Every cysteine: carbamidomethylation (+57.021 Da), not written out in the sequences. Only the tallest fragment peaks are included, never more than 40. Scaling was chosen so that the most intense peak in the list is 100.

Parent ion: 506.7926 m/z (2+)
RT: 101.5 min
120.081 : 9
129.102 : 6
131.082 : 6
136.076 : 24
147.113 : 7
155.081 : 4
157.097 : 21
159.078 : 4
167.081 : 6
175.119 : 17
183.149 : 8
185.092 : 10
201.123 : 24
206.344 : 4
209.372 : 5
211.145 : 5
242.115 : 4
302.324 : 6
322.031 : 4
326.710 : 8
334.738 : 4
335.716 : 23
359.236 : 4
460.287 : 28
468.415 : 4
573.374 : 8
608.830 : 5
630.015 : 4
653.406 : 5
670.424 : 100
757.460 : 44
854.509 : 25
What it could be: {"TGPSPLTAIR": "99%"}
Formula: C44H77N13O14; Theoretical neutral mass: 1011.5713 Da; Mass error: -0.6 ppm; Bond coverage: 7 of 9; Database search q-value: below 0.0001; Protein match: Protein-glutamine gamma-glutamyltransferase 4 (Tgm4, Q8BZH1); Residues: 350-359; Protein's organism: Mus musculus; Residues the ladder does not order: T1-G2, A8-I9
Fragment ions: 175.119 (y1), 359.236 (y3), 460.287 (y4), 573.374 (y5), 670.424 (y6), 335.716 (y6 2+), 757.460 (y7), 854.509 (y8), 159.078 (b2), 326.710 (y6-H2O 2+), 131.082 (a2), 155.081 (int(GP)), 157.097 (int(PS-CO)), 167.081 (int(PS-H2O)), 183.149 (int(PL-CO)), 185.092 (int(PS)), 211.145 (int(PL)), 242.115 (int(GPS))

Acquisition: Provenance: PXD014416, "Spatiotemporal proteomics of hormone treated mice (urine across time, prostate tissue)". Origin (species): Mus musculus. Experimental condition: material: prostate; treatment: untreated; time: 8 weeks. Protease used: trypsin. Note that the data were acquired on Q Exactive with HCD fragmentation.